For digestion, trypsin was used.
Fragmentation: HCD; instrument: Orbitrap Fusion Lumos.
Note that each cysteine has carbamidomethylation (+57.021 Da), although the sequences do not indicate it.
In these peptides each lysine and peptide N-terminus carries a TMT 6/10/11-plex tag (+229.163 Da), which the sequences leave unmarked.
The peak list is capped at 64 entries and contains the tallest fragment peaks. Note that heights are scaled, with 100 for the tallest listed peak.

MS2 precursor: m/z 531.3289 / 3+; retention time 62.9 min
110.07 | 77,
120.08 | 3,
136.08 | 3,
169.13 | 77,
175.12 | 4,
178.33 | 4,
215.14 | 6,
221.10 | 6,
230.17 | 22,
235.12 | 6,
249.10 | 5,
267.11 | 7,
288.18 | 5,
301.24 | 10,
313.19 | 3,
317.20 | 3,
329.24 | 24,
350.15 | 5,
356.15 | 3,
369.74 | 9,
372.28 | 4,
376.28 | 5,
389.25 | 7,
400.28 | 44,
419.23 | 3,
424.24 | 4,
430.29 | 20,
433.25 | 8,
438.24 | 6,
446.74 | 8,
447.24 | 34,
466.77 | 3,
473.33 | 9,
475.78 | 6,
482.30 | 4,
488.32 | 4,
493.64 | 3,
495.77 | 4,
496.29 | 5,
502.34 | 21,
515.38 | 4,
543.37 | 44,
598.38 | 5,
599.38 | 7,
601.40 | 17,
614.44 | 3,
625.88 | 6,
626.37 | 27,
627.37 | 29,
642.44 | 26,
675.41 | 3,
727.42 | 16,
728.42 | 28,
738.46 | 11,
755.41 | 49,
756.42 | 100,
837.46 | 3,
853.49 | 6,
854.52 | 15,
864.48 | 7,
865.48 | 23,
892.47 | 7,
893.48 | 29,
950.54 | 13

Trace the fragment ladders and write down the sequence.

Neutral precursor mass: 1590.965 Da, from m/z 531.3289 at charge 3+.

Reading the y ions from the C-terminus, with water plus a proton (19.018) as the start:
y ion 389.25: +370.23 = a stretch that the mass alone does not identify
y ion 502.34: +113.09 = L/I
y ion 601.40: +99.06 = V
y ion 738.46: +137.06 = H
y ion 853.49: +115.03 = D
y ion 950.54: +97.05 = P
Whole peptide (MH+) minus the last y ion: 641.43 = a stretch that the mass alone does not identify

Series: b; read from: N-terminus; start: a proton (1.007):
b1 317.20: +316.19 = S with the terminal +229.16
b2 430.29: +113.09 = L/I
b3 543.37: +113.08 = L/I
b4 642.44: +99.07 = V
b6 854.52: +212.08 = a gap (could be D + P, in either order)

Together the steps give SLLVPDHVL<370.23>, with each open stretch written as its mass. L stands for leucine or isoleucine, which have the same mass.

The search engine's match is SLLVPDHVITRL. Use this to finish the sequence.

Gap 370.23 -> TRL (370.233)
Total: 1590.966 Da calculated, 1590.965 Da from the precursor.

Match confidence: secure, 99%
Interpreted peaks: immonium H 110.07 | tag ion 230.17 | b1 317.20 | internal-PDH 350.15 | y6^2 369.74 | y3 389.25 | b2 430.29 | y8-H2O^2 466.77 | y8^2 475.78 | b7^2 496.29 | y4 502.34 | a3 515.38 | b3 543.37 | y5 601.40 | a4 614.44 | b4 642.44 | y6 738.46 | y7 853.49 | b6 854.52 | y8 950.54